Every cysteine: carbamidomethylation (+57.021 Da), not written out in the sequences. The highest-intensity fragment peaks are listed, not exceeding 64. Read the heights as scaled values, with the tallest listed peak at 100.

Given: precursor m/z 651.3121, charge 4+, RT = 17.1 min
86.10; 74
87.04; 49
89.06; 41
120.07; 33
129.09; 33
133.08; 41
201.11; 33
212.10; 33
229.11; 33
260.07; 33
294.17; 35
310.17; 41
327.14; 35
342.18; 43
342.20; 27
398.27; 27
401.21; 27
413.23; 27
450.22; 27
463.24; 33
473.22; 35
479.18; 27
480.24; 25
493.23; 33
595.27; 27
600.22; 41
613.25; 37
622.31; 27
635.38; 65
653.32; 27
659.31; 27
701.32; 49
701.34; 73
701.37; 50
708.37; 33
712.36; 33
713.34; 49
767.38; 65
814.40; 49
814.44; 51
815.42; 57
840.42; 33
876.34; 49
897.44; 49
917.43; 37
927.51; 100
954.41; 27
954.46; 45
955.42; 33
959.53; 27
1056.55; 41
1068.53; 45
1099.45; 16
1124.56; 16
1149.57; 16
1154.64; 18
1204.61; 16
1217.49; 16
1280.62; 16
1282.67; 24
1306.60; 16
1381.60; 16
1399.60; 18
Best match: GDSVSIQLPNGESDFEILDIYYK
Assignment confidence: fairly confident, 90%
Modified residues: none
Backbone bonds with an ion: 9 of 22
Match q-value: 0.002
From protein: Transcription elongation factor GreA (greA, A0A1A9GZR6)
Residues: 135-157
Species: Helicobacter pylori
Precursor neutral mass: 2601.219 Da
Residues whose order the peaks leave open: G1-P9, N10-G11, E12-D14, D19-I20, Y22-K23
Fragment matches:
- 927.51: y7
- 86.10: imm L/I
- 701.34: y5
- 814.44: y6
- 897.44: b9
- 1068.53: b11
- 342.18: y5-H2O²⁺
- 310.17: y2
- 600.22: int. PNGESD
- 1056.55: y8
- 473.22: y3
- 342.20: int. ILD
- 479.18: int. ESDF
- 1399.60: b14
- 1381.60: b14-H2O

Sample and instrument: Conditions of this sample: organism: Helicobacter pylori. Digestion was done with trypsin.